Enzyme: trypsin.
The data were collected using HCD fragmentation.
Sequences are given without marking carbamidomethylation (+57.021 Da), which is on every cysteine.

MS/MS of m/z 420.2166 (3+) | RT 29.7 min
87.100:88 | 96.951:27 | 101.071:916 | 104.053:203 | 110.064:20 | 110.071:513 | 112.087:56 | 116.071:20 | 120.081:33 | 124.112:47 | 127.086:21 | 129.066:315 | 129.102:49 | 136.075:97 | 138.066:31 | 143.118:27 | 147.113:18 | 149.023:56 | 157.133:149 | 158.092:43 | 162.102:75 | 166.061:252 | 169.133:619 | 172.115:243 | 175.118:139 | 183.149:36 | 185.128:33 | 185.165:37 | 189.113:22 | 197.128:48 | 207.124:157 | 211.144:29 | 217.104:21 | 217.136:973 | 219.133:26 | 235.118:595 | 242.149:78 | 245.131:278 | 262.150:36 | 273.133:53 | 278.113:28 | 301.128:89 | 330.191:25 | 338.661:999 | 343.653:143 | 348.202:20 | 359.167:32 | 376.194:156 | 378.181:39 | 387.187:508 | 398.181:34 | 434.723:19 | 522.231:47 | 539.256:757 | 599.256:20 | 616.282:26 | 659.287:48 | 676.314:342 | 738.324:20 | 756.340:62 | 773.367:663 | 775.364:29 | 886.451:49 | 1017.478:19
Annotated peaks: 101.07 a2; 104.05 imm(M); 110.07 imm(H); 112.09 imm(R-NH3); 129.07 b2; 136.08 imm(Y); 157.13 AL-CO internal; 158.09 y1-NH3; 175.12 y1; 183.15 LP-CO internal; 185.13 AL internal; 207.12 PH-CO internal; 211.14 LP internal; 217.14 LM-CO internal; 235.12 PH internal; 242.15 b3; 245.13 LM internal; 262.15 y2; 273.13 HY-CO internal; 278.11 YN internal; 301.13 HY internal; 338.66 y5++; 348.20 LPH internal; 359.17 y3-NH3; 376.19 y3; 378.18 y6-H2O++; 387.19 y6++; 398.18 PHY internal; 434.72 y7-H2O++; 522.23 y4-NH3; 539.26 y4; 599.26 PHYNS internal; 659.29 y5-NH3; 676.31 y5; 756.34 y6-NH3; 773.37 y6; 886.45 y7
Interpretation: GALMLPHYNSR 99%
PTMs: none | Error: -0.7 ppm | Observed mass: 1257.628 Da | Order taken from the database: G1-A2